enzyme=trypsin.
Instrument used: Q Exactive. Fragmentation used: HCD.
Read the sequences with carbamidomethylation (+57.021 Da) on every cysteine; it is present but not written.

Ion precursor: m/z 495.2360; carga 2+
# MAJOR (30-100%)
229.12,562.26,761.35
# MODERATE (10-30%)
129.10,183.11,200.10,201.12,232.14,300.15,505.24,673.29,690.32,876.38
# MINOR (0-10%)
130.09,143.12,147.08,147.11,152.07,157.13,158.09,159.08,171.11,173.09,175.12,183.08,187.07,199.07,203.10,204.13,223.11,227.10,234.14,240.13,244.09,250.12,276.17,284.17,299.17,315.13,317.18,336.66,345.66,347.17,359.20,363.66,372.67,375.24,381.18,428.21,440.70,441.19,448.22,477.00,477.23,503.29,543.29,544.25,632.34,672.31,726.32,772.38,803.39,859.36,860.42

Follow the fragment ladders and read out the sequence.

Precursor m/z 495.2360, charge 2+, neutral mass 988.457 Da.

y ions: C-terminus first, starting mass water plus a proton (19.018):
y1 175.12: +156.10 = R
y2 232.14: +57.02 = G
y3 347.17: +115.03 = D
y4 448.22: +101.05 = T
y5 505.24: +57.02 = G
y6 562.26: +57.02 = G
y7 690.32: +128.06 = Q
y8 761.35: +71.03 = A
y9 876.38: +115.03 = D
Interval from the last y ion to the full peptide (MH+): 113.08 = L/I

b ladder, starting at 1.007 for a proton, read from the N-terminus:
b2 229.12: +228.11 = possibly D + L/I, or E + V, or M + P (order not shown)
b3 300.15: +71.03 = A
b4 428.21: +128.06 = Q

The matched sequence, LDAQGGTDGR, has a theoretical mass of 988.457 Da. The ladders do not distinguish L from I.

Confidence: 99%
Peak assignments: 158.09 y1-NH3, 159.08 int. GT, 175.12 y1, 187.07 int. DA, 200.10 int. AQ, 201.12 a2, 229.12 b2, 232.14 y2, 300.15 b3, 315.13 int. DAQ, 336.66 y7-H2O++, 345.66 y7++, 347.17 y3, 372.67 y8-NH3++, 381.18 y8++, 428.21 b4, 448.22 y4, 505.24 y5, 544.25 y6-H2O, 562.26 y6, 672.31 y7-H2O, 673.29 y7-NH3, 690.32 y7, 761.35 y8, 876.38 y9